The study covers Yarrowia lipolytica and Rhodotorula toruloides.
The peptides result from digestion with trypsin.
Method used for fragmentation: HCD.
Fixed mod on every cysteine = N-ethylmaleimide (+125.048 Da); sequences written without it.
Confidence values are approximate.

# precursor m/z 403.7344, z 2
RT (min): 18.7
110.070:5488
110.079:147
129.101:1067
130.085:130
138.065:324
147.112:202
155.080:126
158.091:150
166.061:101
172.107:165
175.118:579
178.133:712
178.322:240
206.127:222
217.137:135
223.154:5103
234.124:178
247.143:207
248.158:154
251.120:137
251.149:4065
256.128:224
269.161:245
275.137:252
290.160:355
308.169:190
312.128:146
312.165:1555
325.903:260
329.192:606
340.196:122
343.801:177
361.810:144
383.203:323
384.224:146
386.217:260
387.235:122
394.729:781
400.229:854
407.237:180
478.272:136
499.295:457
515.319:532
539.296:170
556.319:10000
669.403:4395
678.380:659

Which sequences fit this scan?
1. HLGVAPGR (confident, 99%)

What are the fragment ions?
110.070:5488 immonium H
110.079:147 unknown
129.101:1067 unknown
130.085:130 unknown
138.065:324 unknown
147.112:202 unknown
155.080:126 int. PG
158.091:150 y1-NH3
166.061:101 unknown
172.107:165 unknown
175.118:579 y1
178.133:712 unknown
178.322:240 unknown
206.127:222 unknown
217.137:135 unknown
223.154:5103 a2
234.124:178 unknown
247.143:207 unknown
248.158:154 unknown
251.120:137 unknown
251.149:4065 b2
256.128:224 unknown
269.161:245 unknown
275.137:252 unknown
290.160:355 b3-H2O
308.169:190 b3
312.128:146 unknown
312.165:1555 y3-NH3
325.903:260 unknown
329.192:606 y3
340.196:122 unknown
343.801:177 unknown
361.810:144 unknown
383.203:323 y4-NH3
384.224:146 unknown
386.217:260 unknown
387.235:122 unknown
394.729:781 parent-H2O^2
400.229:854 y4
407.237:180 b4
478.272:136 b5
499.295:457 y5
515.319:532 unknown
539.296:170 y6-NH3
556.319:10000 y6
669.403:4395 y7
678.380:659 unknown

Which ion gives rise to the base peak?
m/z 556.319 = y6; the last 6 residues (GVAPGR), charge 1+.

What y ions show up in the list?
y1, y3, y4, y5, y6 and y7.